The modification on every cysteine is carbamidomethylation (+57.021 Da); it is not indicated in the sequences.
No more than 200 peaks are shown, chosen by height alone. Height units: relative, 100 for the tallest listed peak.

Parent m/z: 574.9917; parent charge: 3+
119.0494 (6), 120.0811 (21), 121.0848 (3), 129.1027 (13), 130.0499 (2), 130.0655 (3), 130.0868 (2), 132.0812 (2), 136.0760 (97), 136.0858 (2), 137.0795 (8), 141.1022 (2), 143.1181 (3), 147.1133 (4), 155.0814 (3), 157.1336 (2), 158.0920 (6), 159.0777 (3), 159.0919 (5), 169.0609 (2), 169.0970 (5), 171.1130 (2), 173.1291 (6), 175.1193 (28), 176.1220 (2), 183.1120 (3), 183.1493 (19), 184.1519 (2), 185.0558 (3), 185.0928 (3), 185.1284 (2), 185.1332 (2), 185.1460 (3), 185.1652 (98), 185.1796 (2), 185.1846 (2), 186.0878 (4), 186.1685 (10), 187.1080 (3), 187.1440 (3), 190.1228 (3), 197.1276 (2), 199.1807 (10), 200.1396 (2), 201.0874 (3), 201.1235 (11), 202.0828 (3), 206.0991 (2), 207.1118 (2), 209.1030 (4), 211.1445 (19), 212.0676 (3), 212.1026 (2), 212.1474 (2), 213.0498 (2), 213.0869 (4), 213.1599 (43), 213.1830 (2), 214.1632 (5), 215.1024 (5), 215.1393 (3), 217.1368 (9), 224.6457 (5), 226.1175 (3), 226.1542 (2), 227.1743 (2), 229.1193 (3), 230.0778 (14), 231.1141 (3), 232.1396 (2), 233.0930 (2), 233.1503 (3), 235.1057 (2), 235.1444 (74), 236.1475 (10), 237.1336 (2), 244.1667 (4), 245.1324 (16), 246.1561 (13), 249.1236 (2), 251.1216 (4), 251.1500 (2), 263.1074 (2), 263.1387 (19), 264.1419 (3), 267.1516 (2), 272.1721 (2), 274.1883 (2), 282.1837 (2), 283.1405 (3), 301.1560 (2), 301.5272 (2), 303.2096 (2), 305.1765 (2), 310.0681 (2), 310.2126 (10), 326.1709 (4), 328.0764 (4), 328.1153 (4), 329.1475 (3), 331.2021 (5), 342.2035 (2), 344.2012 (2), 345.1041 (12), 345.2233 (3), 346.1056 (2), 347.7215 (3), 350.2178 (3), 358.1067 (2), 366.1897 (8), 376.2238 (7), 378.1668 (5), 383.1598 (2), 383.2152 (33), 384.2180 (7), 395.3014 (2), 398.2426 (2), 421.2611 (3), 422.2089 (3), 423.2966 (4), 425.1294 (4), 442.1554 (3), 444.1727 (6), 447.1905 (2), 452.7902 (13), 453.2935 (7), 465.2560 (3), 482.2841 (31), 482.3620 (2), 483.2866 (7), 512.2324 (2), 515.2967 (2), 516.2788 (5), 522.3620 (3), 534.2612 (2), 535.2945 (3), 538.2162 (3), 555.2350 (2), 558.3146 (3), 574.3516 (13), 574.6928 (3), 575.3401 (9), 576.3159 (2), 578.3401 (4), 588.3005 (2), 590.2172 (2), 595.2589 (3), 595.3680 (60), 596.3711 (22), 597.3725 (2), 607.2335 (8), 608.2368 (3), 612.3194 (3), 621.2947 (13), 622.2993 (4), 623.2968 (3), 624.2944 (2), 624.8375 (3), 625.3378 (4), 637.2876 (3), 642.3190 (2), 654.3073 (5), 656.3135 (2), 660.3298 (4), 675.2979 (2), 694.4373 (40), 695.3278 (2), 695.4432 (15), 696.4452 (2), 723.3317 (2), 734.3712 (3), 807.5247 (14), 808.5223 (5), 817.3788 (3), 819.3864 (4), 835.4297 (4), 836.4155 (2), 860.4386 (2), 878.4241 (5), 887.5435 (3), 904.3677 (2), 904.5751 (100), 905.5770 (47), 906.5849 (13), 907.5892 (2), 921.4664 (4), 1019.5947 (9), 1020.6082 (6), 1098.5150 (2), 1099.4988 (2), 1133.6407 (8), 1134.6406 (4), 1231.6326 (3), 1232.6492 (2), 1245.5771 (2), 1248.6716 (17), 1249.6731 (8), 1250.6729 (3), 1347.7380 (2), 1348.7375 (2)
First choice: IVYVDNDPLVLVHAR
Match confidence: 99%
Mods: none
Molecular formula: C79H127N21O22
Bond coverage: 13 of 14
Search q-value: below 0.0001
Neutral mass: 1721.953 Da
Order taken from the database: I1-V2
Fragment ions: 136.08 Y immonium | 137.08 Y immonium isotope | 158.09 y1-NH3 | 175.12 y1 | 176.12 y1 isotope | 183.15 int(PL-CO) | 184.15 int(PL-CO) isotope | 185.09 int(DP-CO) | 185.17 a2 | 187.11 int(VD-CO) | 202.08 int(DN-CO) | 209.10 int(HA) | 211.14 int(PL) | 212.15 int(PL) isotope | 213.09 int(DP) | 213.16 b2 | 214.16 b2 isotope | 215.10 int(VD) | 230.08 int(DN) | 235.14 int(VY-CO) | 236.15 int(VY-CO) isotope | 237.13 int(VH) | 246.16 y2 | 263.14 int(VY) | 264.14 int(VY) isotope | 310.21 int(PLV) | 326.17 int(DPL) | 329.15 int(VDN) | 345.10 int(DND) | 346.11 int(DND) isotope | 347.72 y6^2 | 350.22 int(LVH) | 366.19 y3-NH3 | 376.22 b3 | 378.17 int(YVD) | 383.22 y3 | 384.22 y3 isotope | 423.30 int(PLVL) | 442.16 int(DNDP) | 444.17 int(VDND) | 452.79 y8^2 | 453.29 y8^2 isotope | 465.26 y4-NH3 | 482.28 y4 | 483.29 y4 isotope | 522.36 int(PLVLV) | 558.31 y10-H2O^2 | 578.34 y5-NH3 | 595.37 y5 | 596.37 y5 isotope | 597.37 y5 2nd isotope | 624.84 y11^2 | 625.34 y11^2 isotope | 694.44 y6 | 695.44 y6 isotope | 696.45 y6 2nd isotope | 807.52 y7 | 808.52 y7 isotope | 819.39 b7 | 887.54 y8-NH3 | 904.58 y8 | 905.58 y8 isotope | 906.58 y8 2nd isotope | 907.59 y8 3rd isotope | 1019.59 y9 | 1133.64 y10 | 1134.64 y10 isotope | 1231.63 y11-NH3 | 1248.67 y11 | 1249.67 y11 isotope | 1250.67 y11 2nd isotope | 1347.74 y12 | 1348.74 y12 isotope

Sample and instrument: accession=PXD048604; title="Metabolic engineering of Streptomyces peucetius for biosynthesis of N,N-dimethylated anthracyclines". Sample source (organism): Streptomyces peucetius subsp. caesius. enzyme=trypsin. The instrument was Q Exactive HF, and the fragmentation method was HCD.